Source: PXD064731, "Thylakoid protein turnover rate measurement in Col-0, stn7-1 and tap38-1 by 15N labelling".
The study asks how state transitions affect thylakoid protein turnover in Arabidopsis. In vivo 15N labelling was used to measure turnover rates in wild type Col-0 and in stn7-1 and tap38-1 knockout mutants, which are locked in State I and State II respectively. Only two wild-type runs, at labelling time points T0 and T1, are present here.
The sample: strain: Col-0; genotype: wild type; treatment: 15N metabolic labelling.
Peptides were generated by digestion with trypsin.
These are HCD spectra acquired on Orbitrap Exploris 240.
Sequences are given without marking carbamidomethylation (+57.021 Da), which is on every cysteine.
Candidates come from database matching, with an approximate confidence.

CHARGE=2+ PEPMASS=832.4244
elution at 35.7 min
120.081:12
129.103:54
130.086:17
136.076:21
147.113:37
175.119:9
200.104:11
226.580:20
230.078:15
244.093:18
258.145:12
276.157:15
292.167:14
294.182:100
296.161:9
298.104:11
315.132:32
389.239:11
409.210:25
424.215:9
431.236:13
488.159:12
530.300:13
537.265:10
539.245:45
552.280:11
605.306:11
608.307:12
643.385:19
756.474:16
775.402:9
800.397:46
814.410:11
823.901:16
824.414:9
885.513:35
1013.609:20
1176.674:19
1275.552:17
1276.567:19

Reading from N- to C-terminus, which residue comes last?
R = arginine.

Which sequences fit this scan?
DNEEYKEIIVQAGR (confident)

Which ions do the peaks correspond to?
175.119 -> y1 +R, 431.236 -> y4 +QAG, 530.300 -> y5 +V, 643.385 -> y6 +I, 756.474 -> y7 +I, 885.513 -> y8 +E, 1013.609 -> y9 +K, 1176.674 -> y10 +Y, 230.078 -> b2 +DN, 488.159 -> b4 +EE, 608.307 -> b10-H2O²⁺, 823.901 -> parent-NH3²⁺, 136.076 -> Y immonium

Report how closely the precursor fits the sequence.
Against the calculated m/z of 832.4179, the error is +7.8 ppm.

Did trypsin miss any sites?
1 missed: after K6.

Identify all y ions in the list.
y1, y4, y5, y6, y7, y8, y9 and y10.